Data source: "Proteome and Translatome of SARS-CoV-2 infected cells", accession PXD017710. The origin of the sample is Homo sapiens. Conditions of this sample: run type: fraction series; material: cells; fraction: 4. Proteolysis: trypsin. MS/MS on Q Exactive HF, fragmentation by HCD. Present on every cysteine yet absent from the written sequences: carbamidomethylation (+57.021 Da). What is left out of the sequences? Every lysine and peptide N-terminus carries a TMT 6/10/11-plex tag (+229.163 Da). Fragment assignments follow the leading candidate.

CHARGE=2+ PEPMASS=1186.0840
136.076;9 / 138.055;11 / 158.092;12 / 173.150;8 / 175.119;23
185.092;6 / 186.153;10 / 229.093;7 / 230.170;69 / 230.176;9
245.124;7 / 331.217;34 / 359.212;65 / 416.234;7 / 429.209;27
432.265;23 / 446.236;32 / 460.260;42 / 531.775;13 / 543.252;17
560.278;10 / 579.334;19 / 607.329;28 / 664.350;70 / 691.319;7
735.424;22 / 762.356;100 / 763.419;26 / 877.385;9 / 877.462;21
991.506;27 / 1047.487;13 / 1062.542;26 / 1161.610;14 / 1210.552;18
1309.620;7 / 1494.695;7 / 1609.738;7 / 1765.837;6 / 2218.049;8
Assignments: 175.119 (y1), 446.236 (y4), 560.278 (y5), 691.319 (y6), 762.356 (y7), 877.385 (y8), 1047.487 (y10), 1210.552 (y11), 1309.620 (y12), 1494.695 (y14), 359.212 (b1), 460.260 (b2), 607.329 (b3), 664.350 (b4), 763.419 (b5), 877.462 (b6), 991.506 (b7), 1062.542 (b8), 1161.610 (b9), 158.092 (y1-NH3), 245.124 (y2-NH3), 429.209 (y4-NH3), 543.252 (y5-NH3), 331.217 (a1), 432.265 (a2), 579.334 (a3), 735.424 (a5), 185.092 (int PS), 229.093 (int NN), 136.076 (imm. Y), 230.170 (tag ion)
Leading candidate: ETFGVNNAVYGIDAMNPSSR
Chance of being right: 0.99
Mods: only the fixed ones
Molecular formula: C99[13C]4H160N27[15N]O34S
Calculated mass: 2370.1477 Da
Intensity explained: 91%
Backbone bonds with an ion: 16 of 19
Order taken from the database: G11-I12, P17-S19